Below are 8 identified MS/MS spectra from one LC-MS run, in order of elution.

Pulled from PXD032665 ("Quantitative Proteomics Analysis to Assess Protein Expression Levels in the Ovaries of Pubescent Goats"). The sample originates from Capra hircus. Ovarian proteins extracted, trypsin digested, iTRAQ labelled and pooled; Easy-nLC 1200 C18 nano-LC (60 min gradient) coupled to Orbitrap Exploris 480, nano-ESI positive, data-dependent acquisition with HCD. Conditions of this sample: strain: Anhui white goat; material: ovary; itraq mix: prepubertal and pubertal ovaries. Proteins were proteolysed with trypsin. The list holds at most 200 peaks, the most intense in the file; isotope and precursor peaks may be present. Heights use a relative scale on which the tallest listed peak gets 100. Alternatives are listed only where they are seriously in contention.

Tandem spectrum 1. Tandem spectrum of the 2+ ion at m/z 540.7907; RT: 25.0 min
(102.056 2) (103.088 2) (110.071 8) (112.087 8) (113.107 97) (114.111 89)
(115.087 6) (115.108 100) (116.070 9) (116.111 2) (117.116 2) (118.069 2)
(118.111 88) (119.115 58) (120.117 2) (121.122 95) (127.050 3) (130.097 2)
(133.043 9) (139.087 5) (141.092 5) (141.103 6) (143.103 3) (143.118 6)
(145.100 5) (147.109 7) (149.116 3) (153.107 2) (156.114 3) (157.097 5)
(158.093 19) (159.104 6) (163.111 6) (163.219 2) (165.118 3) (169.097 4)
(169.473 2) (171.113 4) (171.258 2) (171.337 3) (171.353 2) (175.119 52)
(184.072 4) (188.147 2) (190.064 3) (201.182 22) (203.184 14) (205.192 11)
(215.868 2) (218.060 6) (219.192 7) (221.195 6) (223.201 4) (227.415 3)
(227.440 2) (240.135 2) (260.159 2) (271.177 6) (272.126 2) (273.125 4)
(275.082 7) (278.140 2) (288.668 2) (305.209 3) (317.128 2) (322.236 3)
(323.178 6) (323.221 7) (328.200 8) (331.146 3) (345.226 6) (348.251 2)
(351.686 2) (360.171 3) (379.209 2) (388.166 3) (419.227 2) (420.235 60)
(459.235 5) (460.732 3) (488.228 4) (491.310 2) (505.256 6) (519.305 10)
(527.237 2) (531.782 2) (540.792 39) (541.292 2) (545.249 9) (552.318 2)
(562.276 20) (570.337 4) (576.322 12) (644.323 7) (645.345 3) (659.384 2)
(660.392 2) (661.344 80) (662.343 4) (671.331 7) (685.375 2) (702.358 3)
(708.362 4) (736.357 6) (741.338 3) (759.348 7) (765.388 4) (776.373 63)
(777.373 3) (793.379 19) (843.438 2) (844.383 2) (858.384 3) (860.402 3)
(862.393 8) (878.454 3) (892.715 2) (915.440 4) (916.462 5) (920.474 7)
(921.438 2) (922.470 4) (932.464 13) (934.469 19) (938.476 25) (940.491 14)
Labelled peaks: 115.108 = tag reporter, 113.107 = tag reporter, 121.122 = tag reporter, 114.111 = tag reporter, 118.111 = tag reporter, 661.344 = y6+, 420.235 = b1+, 119.115 = tag reporter, 175.119 = y1+, 540.792 = precursor++, 562.276 = y5+, 793.379 = b5+, 158.093 = y1-NH3+, 576.322 = b3+, 519.305 = b2+, 133.043 = imm. C(cam), 545.249 = y5-NH3+, 112.087 = imm. R-NH3, 328.200 = y3-NH3+, 644.323 = y6-NH3+, 275.082 = int(GC[+57.0215]G), 736.357 = b4+, 505.256 = y4+, 345.226 = y3+, 218.060 = int(GC[+57.0215]), 271.177 = y2-NH3+, 143.118 = int(GL-CO), 157.097 = int(VG), 171.113 = int(GL), 708.362 = a4+, 765.388 = a5+, 488.228 = y4-NH3+, 662.343 = y6+ isotope, 273.125 = y5-NH3++, 305.209 = whole tag, 388.166 = int(GC[+57.0215]GL), 190.064 = int(GC[+57.0215]-CO), 317.128 = int(VGC[+57.0215]), 541.292 = precursor++ isotope, 491.310 = a2+, 116.111 = tag reporter, 117.116 = tag reporter, 531.782 = precursor-H2O++, 120.117 = tag reporter
Match: [+304.2054]-DVGC[+57.0215]GLR [0.99]

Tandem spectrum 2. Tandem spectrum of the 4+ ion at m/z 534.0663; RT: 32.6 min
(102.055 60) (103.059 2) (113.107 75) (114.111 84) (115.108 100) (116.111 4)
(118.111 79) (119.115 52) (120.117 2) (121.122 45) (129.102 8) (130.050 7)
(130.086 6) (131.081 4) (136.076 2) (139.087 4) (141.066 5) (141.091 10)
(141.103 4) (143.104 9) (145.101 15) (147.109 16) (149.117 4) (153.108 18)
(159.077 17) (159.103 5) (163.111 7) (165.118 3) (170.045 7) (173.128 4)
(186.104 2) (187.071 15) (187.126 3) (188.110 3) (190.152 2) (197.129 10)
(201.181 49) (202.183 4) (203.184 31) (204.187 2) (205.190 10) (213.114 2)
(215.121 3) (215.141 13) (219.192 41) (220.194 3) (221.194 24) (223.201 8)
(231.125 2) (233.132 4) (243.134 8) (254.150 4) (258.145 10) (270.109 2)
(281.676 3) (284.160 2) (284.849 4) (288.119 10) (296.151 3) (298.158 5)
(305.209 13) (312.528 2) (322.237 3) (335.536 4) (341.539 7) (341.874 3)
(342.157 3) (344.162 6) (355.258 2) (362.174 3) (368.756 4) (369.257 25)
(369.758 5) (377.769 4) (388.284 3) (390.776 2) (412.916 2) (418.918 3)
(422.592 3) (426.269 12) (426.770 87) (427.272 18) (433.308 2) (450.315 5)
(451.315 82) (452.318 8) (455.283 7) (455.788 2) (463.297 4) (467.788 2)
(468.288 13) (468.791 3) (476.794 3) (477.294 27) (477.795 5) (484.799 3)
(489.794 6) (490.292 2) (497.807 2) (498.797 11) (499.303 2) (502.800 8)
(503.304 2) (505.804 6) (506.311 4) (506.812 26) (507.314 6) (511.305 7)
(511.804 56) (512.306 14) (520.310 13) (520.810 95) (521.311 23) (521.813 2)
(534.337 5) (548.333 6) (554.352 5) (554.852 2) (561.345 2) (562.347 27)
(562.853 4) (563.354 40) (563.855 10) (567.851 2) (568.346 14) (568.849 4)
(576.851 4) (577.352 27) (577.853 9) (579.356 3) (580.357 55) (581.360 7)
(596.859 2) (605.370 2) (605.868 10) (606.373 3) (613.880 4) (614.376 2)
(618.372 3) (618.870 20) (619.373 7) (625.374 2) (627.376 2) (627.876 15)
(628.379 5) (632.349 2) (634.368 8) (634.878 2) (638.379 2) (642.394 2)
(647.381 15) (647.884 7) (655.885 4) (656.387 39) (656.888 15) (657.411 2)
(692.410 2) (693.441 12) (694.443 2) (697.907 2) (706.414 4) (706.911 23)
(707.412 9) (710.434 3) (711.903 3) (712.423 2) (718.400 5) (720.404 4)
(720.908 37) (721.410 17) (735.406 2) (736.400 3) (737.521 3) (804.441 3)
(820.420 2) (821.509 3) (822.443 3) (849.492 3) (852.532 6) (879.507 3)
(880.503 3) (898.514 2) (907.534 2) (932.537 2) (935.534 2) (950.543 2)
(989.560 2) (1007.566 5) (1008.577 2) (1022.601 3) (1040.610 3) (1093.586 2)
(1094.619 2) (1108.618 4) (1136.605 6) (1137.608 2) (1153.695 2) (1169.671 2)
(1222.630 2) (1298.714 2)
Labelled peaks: 115.108 = tag reporter, 520.810 = b4++, 426.770 = b2++, 114.111 = tag reporter, 451.315 = y1+, 118.111 = tag reporter, 113.107 = tag reporter, 102.055 = imm. E, 511.804 = b4-H2O++, 580.357 = y2+, 119.115 = tag reporter, 121.122 = tag reporter, 656.387 = b7++, 720.908 = b8++, 577.352 = b5++, 477.294 = b3++, 562.347 = y2-H2O+, 369.257 = b1++, 521.311 = b4++ isotope, 618.870 = b6-H2O++, 427.272 = b2++ isotope, 159.077 = int(TG), 721.410 = b8++ isotope, 187.071 = int(GE), 647.381 = b7-H2O++, 627.876 = b6++, 656.888 = b7++ isotope, 512.306 = b4-H2O++ isotope, 568.346 = b5-H2O++, 468.288 = b3-H2O++, 305.209 = whole tag, 693.441 = y3+, 288.119 = int(TGE), 577.853 = b5++ isotope, 452.318 = y1+ isotope, 243.134 = int(EL), 581.360 = y2+ isotope, 619.373 = b6-H2O++ isotope, 647.884 = b7-H2O++ isotope, 852.532 = b2+, 477.795 = b3++ isotope, 628.379 = b6++ isotope, 369.758 = b1++ isotope, 141.066 = int(TG-H2O), 568.849 = b5-H2O++ isotope, 116.111 = tag reporter, 131.081 = int(TG-CO), 1022.601 = b4-H2O+, 879.507 = y5+, 468.791 = b3-H2O++ isotope, 711.903 = b8-H2O++, 1040.610 = b4+, 880.503 = y5+ isotope, 281.676 = y2-H2O++, 433.308 = y1-H2O+, 1153.695 = b5+, 120.117 = tag reporter, 694.443 = y3+ isotope, 103.059 = imm. E isotope, 632.349 = y9-H2O++, 521.813 = b4++ 2nd isotope, 270.109 = int(TGE-H2O)
Match: [+304.2054]-K[+304.2054]DTSITGELEK[+304.2054] [0.99]

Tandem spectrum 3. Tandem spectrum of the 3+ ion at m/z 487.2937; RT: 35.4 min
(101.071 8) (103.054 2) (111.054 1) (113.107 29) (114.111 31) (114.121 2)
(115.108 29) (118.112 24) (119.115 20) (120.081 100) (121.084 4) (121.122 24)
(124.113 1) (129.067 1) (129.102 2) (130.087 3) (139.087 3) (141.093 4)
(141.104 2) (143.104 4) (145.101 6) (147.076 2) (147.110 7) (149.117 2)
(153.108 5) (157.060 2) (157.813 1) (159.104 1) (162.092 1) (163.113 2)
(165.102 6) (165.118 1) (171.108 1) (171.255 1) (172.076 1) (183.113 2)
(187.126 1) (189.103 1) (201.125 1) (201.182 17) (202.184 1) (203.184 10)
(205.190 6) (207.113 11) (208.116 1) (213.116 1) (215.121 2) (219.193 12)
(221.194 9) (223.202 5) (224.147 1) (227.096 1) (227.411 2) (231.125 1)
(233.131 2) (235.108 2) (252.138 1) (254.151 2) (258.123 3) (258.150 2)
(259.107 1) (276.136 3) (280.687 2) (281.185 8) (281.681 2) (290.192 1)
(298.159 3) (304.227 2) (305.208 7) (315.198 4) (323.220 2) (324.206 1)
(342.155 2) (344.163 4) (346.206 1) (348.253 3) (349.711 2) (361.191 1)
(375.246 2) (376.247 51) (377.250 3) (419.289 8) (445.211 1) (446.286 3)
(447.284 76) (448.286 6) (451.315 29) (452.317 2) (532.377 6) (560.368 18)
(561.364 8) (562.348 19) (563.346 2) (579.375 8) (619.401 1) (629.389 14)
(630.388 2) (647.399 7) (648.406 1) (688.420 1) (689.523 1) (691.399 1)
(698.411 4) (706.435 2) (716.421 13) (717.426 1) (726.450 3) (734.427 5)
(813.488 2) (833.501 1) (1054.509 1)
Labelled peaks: 447.284 = b2+, 376.247 = b1+, 114.111 = tag reporter, 115.108 = tag reporter, 451.315 = y1+, 113.107 = tag reporter, 118.112 = tag reporter, 121.122 = tag reporter, 119.115 = tag reporter, 562.348 = y2-NH3+, 560.368 = b3+, 629.389 = b4-H2O+, 716.421 = b5-H2O+, 207.113 = int(SF-CO), 101.071 = imm. Q, 561.364 = y2-H2O+, 579.375 = y2+, 419.289 = a2+, 305.208 = whole tag, 647.399 = b4+, 532.377 = a3+, 448.286 = b2+ isotope, 734.427 = b5+, 348.253 = a1+, 726.450 = y3+, 377.250 = b1+ isotope, 452.317 = y1+ isotope, 706.435 = a5+, 630.388 = b4-H2O+ isotope, 235.108 = int(SF), 114.121 = tag reporter, 281.681 = y2-NH3++, 813.488 = y4+, 717.426 = b5-H2O+ isotope, 648.406 = b4+ isotope, 619.401 = a4+, 208.116 = int(SF-CO) isotope, 290.192 = y2++
Match: [+304.2054]-AALSSFQK[+304.2054] [0.99]

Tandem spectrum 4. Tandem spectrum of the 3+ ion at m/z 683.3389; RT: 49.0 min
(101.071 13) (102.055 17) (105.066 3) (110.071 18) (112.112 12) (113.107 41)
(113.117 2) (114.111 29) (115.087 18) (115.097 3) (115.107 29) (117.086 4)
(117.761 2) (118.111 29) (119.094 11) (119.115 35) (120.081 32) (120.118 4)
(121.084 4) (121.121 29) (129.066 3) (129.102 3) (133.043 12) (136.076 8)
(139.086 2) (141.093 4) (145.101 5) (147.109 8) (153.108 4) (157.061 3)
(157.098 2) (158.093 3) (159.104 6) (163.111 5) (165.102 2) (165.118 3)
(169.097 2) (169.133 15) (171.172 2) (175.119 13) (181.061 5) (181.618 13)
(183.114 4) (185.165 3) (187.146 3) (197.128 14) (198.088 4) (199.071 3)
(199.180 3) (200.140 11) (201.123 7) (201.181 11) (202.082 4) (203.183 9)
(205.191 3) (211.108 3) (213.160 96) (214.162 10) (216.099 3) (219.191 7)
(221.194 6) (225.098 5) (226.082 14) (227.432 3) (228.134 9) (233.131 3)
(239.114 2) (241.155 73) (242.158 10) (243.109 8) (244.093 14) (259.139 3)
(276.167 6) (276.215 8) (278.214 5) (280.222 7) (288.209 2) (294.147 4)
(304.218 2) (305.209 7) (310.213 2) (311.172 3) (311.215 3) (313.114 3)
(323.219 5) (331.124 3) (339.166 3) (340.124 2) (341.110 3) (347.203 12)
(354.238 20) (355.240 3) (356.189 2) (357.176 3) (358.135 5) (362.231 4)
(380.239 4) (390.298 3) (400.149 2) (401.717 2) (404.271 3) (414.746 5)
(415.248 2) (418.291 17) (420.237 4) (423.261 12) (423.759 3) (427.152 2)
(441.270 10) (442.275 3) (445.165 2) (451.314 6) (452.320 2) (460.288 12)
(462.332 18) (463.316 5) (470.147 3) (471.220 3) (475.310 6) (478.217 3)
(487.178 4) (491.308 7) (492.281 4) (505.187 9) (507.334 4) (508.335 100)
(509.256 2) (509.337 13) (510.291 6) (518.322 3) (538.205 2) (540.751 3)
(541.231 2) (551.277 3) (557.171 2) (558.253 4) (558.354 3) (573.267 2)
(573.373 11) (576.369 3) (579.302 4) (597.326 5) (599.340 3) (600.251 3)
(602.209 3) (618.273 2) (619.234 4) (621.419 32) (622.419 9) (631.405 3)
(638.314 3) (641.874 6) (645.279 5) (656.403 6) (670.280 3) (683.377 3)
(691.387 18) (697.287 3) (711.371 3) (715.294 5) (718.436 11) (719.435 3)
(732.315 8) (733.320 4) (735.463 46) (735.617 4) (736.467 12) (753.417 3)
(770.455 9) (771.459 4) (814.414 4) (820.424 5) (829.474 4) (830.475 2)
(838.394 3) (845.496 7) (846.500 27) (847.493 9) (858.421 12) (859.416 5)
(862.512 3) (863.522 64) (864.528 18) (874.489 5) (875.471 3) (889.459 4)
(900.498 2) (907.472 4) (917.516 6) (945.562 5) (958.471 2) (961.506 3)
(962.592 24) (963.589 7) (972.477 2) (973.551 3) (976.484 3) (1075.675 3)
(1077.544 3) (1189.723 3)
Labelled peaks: 113.107 = tag reporter, 119.115 = tag reporter, 115.107 = tag reporter, 118.111 = tag reporter, 114.111 = tag reporter, 121.121 = tag reporter, 691.387 = b4+, 418.291 = b1+, 102.055 = imm. E, 175.119 = y1+, 460.288 = y4+, 133.043 = imm. C(cam), 347.203 = y3+, 573.373 = y5+, 770.455 = y7-CH4SO+, 305.209 = whole tag, 276.167 = y2+, 475.310 = b2+, 917.516 = y8-CH4SO+, 820.424 = b5+, 907.472 = b6+, 771.459 = y7-CH4SO+ isotope, 889.459 = b6-H2O+, 120.118 = tag reporter, 259.139 = y2-NH3+, 576.369 = b3+, 158.093 = y1-NH3+, 1077.544 = y9-CH4SO+, 442.275 = y4-H2O+, 390.298 = a1+, 558.354 = b3-H2O+, 113.117 = tag reporter, 165.102 = y3-H2O++
Match: [+304.2054]-LGTDESC[+57.0215]FNM[+15.9949]ILATR [0.90]

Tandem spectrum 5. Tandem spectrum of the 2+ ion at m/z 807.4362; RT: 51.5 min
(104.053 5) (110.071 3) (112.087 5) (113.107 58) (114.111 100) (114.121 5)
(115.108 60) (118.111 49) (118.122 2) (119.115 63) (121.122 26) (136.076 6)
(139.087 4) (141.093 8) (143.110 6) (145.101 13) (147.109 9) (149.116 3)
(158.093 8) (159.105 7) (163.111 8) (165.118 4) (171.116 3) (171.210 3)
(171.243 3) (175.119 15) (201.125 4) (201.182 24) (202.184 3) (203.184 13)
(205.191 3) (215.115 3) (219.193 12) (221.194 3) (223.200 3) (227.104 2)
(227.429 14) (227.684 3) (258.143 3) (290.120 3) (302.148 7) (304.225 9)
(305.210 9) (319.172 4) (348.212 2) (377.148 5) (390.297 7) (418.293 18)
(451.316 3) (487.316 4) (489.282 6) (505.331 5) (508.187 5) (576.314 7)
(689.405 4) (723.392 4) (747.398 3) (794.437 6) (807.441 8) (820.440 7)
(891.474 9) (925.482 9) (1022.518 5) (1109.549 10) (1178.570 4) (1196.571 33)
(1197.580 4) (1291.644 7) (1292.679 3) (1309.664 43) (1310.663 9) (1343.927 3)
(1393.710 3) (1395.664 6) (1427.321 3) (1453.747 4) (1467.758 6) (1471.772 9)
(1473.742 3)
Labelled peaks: 114.111 = tag reporter, 119.115 = tag reporter, 115.108 = tag reporter, 113.107 = tag reporter, 118.111 = tag reporter, 1196.571 = y12+, 121.122 = tag reporter, 418.293 = b1+, 175.119 = y1+, 1109.549 = y11+, 925.482 = b6+, 891.474 = y9+, 807.441 = precursor++, 158.093 = y1-NH3+, 390.297 = a1+, 820.440 = y8+, 576.314 = y6+, 302.148 = y3-NH3+, 794.437 = b5+, 489.282 = y5+, 1022.518 = y10+, 505.331 = b2+, 114.121 = tag reporter, 104.053 = imm. M, 377.148 = int(SSMA), 112.087 = imm. R-NH3, 1197.580 = y12+ isotope, 723.392 = b4+, 487.316 = b2-H2O+, 319.172 = y3+, 689.405 = y7+, 1178.570 = y12-H2O+, 258.143 = int(ISG), 215.115 = y2-NH3+, 290.120 = int(SMA), 118.122 = tag reporter
Match: [+304.2054]-LSSMAMISGLSGR [0.99]

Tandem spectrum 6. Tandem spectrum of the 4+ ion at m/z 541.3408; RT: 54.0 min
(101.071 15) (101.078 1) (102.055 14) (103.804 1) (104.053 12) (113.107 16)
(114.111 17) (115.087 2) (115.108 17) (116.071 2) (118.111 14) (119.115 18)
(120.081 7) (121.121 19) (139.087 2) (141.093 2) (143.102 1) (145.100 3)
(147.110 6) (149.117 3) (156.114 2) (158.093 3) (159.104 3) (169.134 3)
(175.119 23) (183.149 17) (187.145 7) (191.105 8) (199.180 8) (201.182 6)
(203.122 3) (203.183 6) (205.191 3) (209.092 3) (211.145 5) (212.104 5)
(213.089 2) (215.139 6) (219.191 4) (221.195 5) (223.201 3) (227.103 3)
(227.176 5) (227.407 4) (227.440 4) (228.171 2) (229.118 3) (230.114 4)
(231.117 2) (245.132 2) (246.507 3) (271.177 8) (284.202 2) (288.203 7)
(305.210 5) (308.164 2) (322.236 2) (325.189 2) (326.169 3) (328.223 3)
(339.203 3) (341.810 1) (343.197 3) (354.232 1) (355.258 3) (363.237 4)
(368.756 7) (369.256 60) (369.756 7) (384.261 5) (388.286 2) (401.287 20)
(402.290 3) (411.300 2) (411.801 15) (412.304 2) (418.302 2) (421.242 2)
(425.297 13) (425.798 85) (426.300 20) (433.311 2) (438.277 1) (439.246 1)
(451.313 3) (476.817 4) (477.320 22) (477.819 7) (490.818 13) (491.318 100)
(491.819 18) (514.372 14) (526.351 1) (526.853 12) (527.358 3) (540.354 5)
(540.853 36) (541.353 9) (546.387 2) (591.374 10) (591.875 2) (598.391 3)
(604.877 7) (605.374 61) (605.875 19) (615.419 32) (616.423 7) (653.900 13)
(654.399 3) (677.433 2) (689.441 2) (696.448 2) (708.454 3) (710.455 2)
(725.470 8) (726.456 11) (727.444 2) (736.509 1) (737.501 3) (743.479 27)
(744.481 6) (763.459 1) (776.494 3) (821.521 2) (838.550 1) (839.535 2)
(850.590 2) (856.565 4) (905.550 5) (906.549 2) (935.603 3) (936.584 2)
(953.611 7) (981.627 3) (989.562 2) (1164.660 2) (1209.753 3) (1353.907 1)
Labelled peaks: 491.318 = b3++, 425.798 = b2++, 605.374 = b5++, 369.256 = b1++, 615.419 = y5+, 743.479 = y6+, 175.119 = y1+, 426.300 = b2++ isotope, 401.287 = y3+, 121.121 = tag reporter, 605.875 = b5++ isotope, 119.115 = tag reporter, 491.819 = b3++ isotope, 114.111 = tag reporter, 115.108 = tag reporter, 183.149 = int(PL-CO), 113.107 = tag reporter, 101.071 = imm. Q, 118.111 = tag reporter, 102.055 = imm. E, 514.372 = y4+, 653.900 = b6++, 104.053 = imm. M, 726.456 = y6-NH3+, 591.374 = y10++, 725.470 = y6-H2O+, 271.177 = y2-NH3+, 199.180 = int(IL-CO), 187.145 = int(TI-CO), 953.611 = y8+, 288.203 = y2+, 369.756 = b1++ isotope, 616.423 = y5+ isotope, 744.481 = y6+ isotope, 215.139 = int(TI), 384.261 = y3-NH3+, 212.104 = int(QT-H2O), 211.145 = int(PL), 305.210 = whole tag, 227.176 = int(IL), 856.565 = y7+, 363.237 = y6-H2O++, 230.114 = int(QT), 158.093 = y1-NH3+, 343.197 = int(LQT), 339.203 = int(PLQ), 402.290 = y3+ isotope, 229.118 = int(VE), 737.501 = b1+, 598.391 = y5-NH3+, 328.223 = int(TIL), 654.399 = b6++ isotope, 203.122 = int(MV-CO), 1209.753 = b5+, 209.092 = int(EP-H2O), 935.603 = y8-H2O+, 227.103 = int(EP), 981.627 = b3+, 326.169 = int(VEP), 591.875 = y10++ isotope, 839.535 = y7-NH3+, 325.189 = int(LQT-H2O), 936.584 = y8-NH3+, 245.132 = int(LM), 710.455 = b7++, 850.590 = b2+, 231.117 = int(MV), 838.550 = y7-H2O+
Match: [+304.2054]-K[+304.2054]LMVEPLQTILIR [0.99]

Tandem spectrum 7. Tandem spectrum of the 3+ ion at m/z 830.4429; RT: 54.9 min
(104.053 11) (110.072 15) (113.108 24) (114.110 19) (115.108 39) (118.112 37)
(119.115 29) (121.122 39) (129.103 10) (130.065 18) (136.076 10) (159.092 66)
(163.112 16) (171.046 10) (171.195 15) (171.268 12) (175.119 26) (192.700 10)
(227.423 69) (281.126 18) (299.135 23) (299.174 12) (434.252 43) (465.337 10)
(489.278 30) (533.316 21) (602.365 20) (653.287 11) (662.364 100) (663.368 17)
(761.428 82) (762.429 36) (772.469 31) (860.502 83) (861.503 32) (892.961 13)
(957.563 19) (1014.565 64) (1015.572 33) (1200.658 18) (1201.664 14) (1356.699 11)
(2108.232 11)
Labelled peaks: 662.364 = b3+, 860.502 = b5+, 761.428 = b4+, 159.092 = imm. W, 1014.565 = y11+, 434.252 = b1+, 115.108 = tag reporter, 121.122 = tag reporter, 118.112 = tag reporter, 762.429 = b4+ isotope, 1015.572 = y11+ isotope, 861.503 = b5+ isotope, 772.469 = y8+, 489.278 = y5+, 119.115 = tag reporter, 175.119 = y1+, 113.108 = tag reporter, 299.135 = int(PSN), 533.316 = b2+, 602.365 = y6+, 114.110 = tag reporter, 957.563 = b6+, 281.126 = int(PSN-H2O), 1200.658 = y12+, 663.368 = b3+ isotope, 1201.664 = y12+ isotope, 299.174 = int(QGL), 104.053 = imm. M
Match: [+304.2054]-EVEVVPSNMWGGQGLLGASVR [0.99]

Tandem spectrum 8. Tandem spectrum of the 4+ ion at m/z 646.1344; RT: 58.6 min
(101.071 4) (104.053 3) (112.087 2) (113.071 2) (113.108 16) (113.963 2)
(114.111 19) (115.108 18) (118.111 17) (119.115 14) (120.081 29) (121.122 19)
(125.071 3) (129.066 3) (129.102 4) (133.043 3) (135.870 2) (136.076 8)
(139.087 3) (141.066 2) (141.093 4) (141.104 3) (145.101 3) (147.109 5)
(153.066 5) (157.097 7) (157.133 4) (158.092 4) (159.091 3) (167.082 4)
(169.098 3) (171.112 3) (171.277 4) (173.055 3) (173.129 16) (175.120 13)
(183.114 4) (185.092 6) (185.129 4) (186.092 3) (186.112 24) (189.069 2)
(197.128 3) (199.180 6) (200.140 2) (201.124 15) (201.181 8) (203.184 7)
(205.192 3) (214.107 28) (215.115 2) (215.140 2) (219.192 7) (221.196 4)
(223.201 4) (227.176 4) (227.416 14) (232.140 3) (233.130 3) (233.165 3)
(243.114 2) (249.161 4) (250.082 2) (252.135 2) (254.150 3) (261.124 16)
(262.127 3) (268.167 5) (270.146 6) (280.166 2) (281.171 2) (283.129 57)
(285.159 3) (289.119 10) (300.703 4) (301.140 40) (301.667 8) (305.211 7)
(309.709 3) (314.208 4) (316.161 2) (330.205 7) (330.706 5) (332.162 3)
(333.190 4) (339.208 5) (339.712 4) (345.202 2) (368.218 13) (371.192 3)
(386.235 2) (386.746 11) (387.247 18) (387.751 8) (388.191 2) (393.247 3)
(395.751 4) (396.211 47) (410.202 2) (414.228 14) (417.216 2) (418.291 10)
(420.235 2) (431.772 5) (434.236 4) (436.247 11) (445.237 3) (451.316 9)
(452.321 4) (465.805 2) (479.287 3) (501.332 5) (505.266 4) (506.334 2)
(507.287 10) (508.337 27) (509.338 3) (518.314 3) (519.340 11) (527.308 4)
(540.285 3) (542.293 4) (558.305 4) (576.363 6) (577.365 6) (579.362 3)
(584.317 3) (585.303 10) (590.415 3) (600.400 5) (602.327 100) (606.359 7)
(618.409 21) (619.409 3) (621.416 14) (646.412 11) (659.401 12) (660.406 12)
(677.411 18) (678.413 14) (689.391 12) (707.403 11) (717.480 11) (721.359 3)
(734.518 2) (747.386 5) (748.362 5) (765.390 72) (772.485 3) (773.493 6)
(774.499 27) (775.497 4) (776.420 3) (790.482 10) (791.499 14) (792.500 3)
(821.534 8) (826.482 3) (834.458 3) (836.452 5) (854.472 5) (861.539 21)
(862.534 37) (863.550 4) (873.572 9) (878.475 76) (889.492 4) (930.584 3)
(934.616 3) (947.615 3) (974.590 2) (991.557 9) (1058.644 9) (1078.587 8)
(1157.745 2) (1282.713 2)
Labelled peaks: 774.499 = b5+, 508.337 = y2+, 618.409 = b3+, 114.111 = tag reporter, 121.122 = tag reporter, 115.108 = tag reporter, 118.111 = tag reporter, 113.108 = tag reporter, 119.115 = tag reporter, 621.416 = y3+, 717.480 = b4+, 519.340 = b2+, 418.291 = b1+, 451.316 = y1+, 1058.644 = b8+, 873.572 = b6+, 821.534 = y5+, 305.211 = whole tag, 501.332 = b2-H2O+, 600.400 = b3-H2O+, 101.071 = imm. Q, 775.497 = b5+ isotope, 452.321 = y1+ isotope, 590.415 = a3+, 104.053 = imm. M, 934.616 = y6+, 133.043 = imm. C(cam), 619.409 = b3+ isotope, 930.584 = b7+, 509.338 = y2+ isotope
Match: [+304.2054]-ITVVGVGQVGMAC[+57.0215]AISILGK[+304.2054] [0.90]